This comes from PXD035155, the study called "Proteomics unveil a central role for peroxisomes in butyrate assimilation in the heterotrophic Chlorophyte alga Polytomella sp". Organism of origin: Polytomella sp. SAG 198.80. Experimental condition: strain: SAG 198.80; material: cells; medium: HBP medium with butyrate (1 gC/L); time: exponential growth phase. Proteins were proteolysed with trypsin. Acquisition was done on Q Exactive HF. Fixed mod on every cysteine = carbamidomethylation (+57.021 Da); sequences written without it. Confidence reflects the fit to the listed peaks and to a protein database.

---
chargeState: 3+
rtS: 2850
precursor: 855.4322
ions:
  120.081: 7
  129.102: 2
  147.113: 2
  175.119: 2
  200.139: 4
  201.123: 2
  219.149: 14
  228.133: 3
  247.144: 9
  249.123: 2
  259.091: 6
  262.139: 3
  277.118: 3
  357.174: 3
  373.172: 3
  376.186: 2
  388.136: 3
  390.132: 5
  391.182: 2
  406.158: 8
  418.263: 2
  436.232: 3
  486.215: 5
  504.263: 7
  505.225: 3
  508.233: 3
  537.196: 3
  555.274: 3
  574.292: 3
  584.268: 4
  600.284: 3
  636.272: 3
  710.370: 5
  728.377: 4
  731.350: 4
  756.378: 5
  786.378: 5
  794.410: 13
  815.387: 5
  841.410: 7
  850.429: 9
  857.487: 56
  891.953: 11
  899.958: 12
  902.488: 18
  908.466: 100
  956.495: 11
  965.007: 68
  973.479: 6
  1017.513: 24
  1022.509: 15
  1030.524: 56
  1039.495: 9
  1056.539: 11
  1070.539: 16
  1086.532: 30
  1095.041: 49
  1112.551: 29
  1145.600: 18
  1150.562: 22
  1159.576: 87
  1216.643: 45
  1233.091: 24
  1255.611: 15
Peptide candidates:
#1 VFEEMLVEEEIAKDRELLEDK (prob. 99%)
Precursor mass error: +0.8 ppm
Explained intensity: 76%
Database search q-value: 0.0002
Stretches of unproven order: V7-E8, E9-I11, R15-L17
Ions assigned:
147.113: y1 +K
262.139: y2 +D
391.182: y3 +E
504.263: y4 +L
902.488: y7 +REL
1017.513: y8 +D
1145.600: y9 +K
1216.643: y10 +A
794.410: y13²⁺ +EEI
908.466: y15²⁺ +VE
965.007: y16²⁺ +L
1030.524: y17²⁺ +M
1095.041: y18²⁺ +E
1159.576: y19²⁺ +E
1233.091: y20²⁺ +F
247.144: b2 +VF
376.186: b3 +E
505.225: b4 +E
636.272: b5 +M
129.102: y1-H2O
373.172: y3-H2O
728.377: y6-H2O
850.429: y14-NH3²⁺
899.958: y15-NH3²⁺
956.495: y16-NH3²⁺
1086.532: y18-NH3²⁺
1150.562: y19-H2O²⁺
731.350: b6-H2O
1022.509: b17-NH3²⁺
219.149: a2
200.139: internal-AK
249.123: internal-FE-CO
259.091: internal-EE
277.118: internal-FE
390.132: internal-EEM
406.158: internal-FEE
537.196: internal-FEEM
120.081: imm. F